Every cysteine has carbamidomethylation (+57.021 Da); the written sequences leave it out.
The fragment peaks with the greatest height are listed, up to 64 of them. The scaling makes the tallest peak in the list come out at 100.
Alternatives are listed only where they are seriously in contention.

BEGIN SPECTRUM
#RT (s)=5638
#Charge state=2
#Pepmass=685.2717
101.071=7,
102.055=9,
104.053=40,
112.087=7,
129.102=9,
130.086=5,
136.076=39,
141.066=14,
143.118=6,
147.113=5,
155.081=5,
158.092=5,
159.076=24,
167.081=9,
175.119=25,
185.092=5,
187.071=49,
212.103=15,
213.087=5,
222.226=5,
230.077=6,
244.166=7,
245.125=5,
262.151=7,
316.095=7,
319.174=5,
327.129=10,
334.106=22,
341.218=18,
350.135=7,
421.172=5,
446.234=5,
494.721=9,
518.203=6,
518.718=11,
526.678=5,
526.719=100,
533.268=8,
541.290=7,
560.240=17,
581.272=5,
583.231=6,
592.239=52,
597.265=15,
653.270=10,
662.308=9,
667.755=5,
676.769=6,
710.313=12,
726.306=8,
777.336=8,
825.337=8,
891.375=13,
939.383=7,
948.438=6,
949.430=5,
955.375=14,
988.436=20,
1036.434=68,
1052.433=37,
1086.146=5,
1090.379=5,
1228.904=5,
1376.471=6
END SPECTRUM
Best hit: GEM[+15.9949]PNDESTMSR
Chance of being right: 0.98
Modified residues: oxidation on M3
Error: +0.2 ppm
Share of listed intensity explained: 49%
Bond coverage: 8 of 11
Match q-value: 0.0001
Taxon: Brugia malayi
Measured neutral mass: 1368.529 Da
Peak annotations: imm(E) 102.055; imm(M) 104.053; imm(R-17) 112.087; y1-17 158.092; a2 159.076; y1 175.119; b2 187.071; int PN 212.103; int ND 230.077; y2-17 245.125; y2 262.151; b3-18 316.095; int PND 327.129; b3 334.106; y9^2 518.718; y10-64^2 560.240; y5 581.272; y10-18^2 583.231; y10^2 592.239; p-64^2 653.270; y6 710.313; y7 825.337; y8 939.383; y9 1036.434; b10-18 1090.379

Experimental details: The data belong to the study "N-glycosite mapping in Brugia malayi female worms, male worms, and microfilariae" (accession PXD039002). Material from Brugia malayi was analysed. Sample conditions: material: whole worms; time: adult male; treatment: PNGase F deglycosylation in 18O water; extract: total tryptic peptides (no enrichment). Proteolysis was carried out with trypsin. Acquisition instrument: Q Exactive.